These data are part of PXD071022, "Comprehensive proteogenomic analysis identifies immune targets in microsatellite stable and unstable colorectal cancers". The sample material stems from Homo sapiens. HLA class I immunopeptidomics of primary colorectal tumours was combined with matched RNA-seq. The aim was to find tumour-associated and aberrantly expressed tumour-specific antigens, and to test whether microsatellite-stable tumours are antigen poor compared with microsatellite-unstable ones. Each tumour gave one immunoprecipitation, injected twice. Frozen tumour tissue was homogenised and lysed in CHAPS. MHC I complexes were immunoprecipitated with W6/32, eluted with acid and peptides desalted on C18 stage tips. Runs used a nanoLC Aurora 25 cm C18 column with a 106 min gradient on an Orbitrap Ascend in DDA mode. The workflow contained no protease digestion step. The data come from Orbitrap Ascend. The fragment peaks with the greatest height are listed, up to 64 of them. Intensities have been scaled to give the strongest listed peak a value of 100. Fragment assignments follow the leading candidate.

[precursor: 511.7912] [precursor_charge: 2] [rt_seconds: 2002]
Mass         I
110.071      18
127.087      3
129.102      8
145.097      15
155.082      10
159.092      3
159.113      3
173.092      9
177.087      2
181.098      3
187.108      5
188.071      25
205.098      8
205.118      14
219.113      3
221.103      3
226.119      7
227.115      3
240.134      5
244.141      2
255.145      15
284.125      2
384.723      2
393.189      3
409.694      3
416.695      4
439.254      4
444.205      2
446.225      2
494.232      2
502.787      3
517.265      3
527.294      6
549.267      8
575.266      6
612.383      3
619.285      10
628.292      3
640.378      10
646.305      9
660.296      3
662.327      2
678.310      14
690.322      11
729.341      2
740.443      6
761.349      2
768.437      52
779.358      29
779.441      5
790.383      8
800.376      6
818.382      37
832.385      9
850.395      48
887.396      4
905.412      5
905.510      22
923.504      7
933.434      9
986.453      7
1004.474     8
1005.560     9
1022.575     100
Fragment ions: y2+ +HV = 255.145; y7+ = 779.441; b2+ +SR = 244.141; b5+ +PSV = 527.294; b6+ +I = 640.378; b7+ +Q = 768.437; b7++ = 384.723; y4-NH3++ = 240.134; b2-NH3+ = 227.115; a6+ = 612.383; a7+ = 740.443; precursor-H2O++ = 502.787; precursor+ = 1022.575; imm H = 110.071
Best match: SRPSVIQHV
Confidence: 0.99
Close rivals: none in contention
Mods: none
Chemical formula: C44H75N15O13
Precursor mass error: +0.9 ppm
Organism: Homo sapiens
Residues whose order the peaks leave open: S1-R2, P3-V5, H8-V9
Apparently also in the isolation window: ATATEKSEW, 2+, precursor 511.74. Ions: b2+ = 173.092; y1+ = 205.098; y4+ = 549.267; y5+ = 678.310; y6+ = 779.358; y7+ = 850.395